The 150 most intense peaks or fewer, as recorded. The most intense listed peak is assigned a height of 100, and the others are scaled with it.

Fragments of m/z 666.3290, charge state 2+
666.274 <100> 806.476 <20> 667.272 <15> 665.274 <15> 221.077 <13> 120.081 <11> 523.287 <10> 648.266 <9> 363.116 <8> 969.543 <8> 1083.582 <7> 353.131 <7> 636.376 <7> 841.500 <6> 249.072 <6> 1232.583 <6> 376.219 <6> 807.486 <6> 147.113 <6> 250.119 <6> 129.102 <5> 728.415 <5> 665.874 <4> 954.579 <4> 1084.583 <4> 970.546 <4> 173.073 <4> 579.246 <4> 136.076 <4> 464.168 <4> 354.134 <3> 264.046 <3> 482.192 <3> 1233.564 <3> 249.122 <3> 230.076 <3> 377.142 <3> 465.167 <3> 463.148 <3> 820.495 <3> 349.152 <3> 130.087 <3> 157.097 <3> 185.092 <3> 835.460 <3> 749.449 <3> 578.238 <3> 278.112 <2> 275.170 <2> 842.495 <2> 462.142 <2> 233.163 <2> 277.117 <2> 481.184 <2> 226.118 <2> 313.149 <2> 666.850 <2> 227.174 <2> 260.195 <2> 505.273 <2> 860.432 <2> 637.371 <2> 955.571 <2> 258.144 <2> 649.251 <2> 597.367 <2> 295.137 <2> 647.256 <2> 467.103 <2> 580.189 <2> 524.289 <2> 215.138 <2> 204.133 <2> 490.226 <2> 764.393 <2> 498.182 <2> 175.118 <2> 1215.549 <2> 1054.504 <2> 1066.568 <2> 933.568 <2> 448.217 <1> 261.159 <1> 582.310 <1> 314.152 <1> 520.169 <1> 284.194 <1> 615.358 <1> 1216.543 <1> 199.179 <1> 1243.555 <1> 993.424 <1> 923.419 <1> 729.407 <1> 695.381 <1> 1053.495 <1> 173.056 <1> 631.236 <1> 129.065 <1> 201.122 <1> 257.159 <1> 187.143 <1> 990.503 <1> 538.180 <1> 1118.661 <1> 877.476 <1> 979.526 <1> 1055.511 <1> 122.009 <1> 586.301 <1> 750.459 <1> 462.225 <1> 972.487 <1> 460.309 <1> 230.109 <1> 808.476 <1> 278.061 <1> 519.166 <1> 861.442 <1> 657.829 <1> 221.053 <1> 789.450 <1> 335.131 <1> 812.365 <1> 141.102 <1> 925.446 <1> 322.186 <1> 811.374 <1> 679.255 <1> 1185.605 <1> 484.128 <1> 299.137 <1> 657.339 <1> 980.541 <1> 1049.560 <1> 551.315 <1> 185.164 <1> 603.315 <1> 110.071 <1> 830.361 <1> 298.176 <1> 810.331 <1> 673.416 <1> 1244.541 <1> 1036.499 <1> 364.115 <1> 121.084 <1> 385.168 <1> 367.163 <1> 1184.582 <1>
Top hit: VC[Methylthio]NYGLIFTQK (0.99)
Modified residues: methylthio (MMTS) blocking on C2
Chemical formula: C60H94N14O16S2
Precursor error: +1.6 ppm
Intensity explained: 35%
Protein match: Non-selective voltage-gated ion channel VDAC3 (Vdac3, Q9R1Z0)
Residues: 64-74
Taxon: Rattus norvegicus
Stretches of unproven order: none
Peak identities:
* 120.081 = imm(F)
* 121.084 = imm(F) M+1
* 129.102 = y1-H2O
* 130.087 = y1-NH3
* 136.076 = imm(Y)
* 147.113 = y1
* 199.179 = LI-CO internal
* 221.077 = a2
* 227.174 = LI internal
* 233.163 = IF-CO internal
* 249.072 = b2
* 249.122 = FT internal
* 250.119 = NY-CO internal
* 257.159 = y2-H2O
* 258.144 = y2-NH3
* 261.159 = IF internal
* 264.046 = C[Methylthio]N internal
* 275.170 = y2
* 278.112 = NY internal
* 284.194 = GLI internal
* 363.116 = b3
* 364.115 = b3 M+1
* 376.219 = y3
* 448.217 = NYGL internal
* 484.128 = C[Methylthio]NYG internal
* 505.273 = y4-H2O
* 523.287 = y4
* 524.289 = y4 M+1
* 636.376 = y5
* 679.255 = b6-NH3
* 749.449 = y6
* 750.459 = y6 M+1
* 789.450 = y7-NH3
* 806.476 = y7
* 807.486 = y7 M+1
* 969.543 = y8
* 970.546 = y8 M+1
* 1083.582 = y9
* 1084.583 = y9 M+1
* 1215.549 = y10-NH3
* 1216.543 = y10-NH3 M+1
* 1232.583 = y10

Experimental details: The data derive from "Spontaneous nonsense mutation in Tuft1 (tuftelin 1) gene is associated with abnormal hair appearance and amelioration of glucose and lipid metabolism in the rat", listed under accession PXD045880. The sample comes from Rattus norvegicus. Sample conditions: strain: BXH6 recombinant inbred; material: liver; genotype: wild type. Cleaved with trypsin. The fragmentation method was HCD, and the measurements were made on Orbitrap Exploris 480.